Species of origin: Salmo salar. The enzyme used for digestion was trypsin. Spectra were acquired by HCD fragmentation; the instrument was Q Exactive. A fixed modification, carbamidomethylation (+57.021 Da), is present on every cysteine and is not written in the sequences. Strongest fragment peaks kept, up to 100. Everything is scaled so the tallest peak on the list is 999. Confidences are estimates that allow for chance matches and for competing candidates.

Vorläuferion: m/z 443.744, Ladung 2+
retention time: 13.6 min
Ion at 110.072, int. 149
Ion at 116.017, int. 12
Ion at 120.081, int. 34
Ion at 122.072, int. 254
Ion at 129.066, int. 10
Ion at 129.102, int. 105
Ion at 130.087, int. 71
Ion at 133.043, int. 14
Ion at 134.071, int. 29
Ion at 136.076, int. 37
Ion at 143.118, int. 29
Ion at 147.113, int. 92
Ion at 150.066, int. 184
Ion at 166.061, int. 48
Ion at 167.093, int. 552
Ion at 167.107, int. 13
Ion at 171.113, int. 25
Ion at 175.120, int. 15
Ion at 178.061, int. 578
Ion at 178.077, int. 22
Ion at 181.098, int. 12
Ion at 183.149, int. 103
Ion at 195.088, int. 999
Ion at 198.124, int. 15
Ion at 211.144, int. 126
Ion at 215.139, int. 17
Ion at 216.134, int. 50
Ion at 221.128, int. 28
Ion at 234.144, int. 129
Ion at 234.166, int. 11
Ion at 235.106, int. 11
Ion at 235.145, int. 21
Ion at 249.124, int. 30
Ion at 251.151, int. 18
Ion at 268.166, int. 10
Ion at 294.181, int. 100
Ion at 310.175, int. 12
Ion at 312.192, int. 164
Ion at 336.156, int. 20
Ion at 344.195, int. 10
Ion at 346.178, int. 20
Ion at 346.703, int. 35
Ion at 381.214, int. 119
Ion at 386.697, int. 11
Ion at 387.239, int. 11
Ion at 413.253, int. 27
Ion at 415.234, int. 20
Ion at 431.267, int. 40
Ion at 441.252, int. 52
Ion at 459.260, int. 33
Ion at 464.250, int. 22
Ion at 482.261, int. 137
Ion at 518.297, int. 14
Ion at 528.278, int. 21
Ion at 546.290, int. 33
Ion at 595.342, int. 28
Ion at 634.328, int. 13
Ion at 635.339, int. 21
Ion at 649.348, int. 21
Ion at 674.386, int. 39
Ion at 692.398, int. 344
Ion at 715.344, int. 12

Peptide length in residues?
Peptide length = 8 residues.

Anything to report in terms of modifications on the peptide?
No.

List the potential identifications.
GHPLTFSK
Estimated confidence: 0.99
Other possibilities: none in contention

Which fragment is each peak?
195.088	b2
167.093	a2
692.398	y6
312.192	internal PLT
110.072	immonium H
482.261	y4
234.144	y2
211.144	internal PL
381.214	y3
129.102	y1-H2O
183.149	internal PL-CO
294.181	internal PLT-H2O
147.113	y1
130.087	y1-NH3
216.134	y2-H2O
674.386	y6-H2O
346.703	y6++
120.081	immonium F
546.290	internal PLTFS
459.260	internal PLTF
249.124	internal TF
595.342	y5
221.128	internal TF-CO
464.250	y4-H2O
415.234	y7++
336.156	internal TFS
215.139	internal LT
235.106	internal FS

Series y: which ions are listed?
y1, y2, y3, y4, y5, y6 and y7.

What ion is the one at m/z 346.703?
The annotation at m/z 346.703 is y6++, which stands for the last 6 residues (PLTFSK), charge 2+.

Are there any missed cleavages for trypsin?
No, none.

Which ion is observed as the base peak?
The ion at m/z 195.088 is b2, corresponding to the first 2 residues (GH), charge 1+.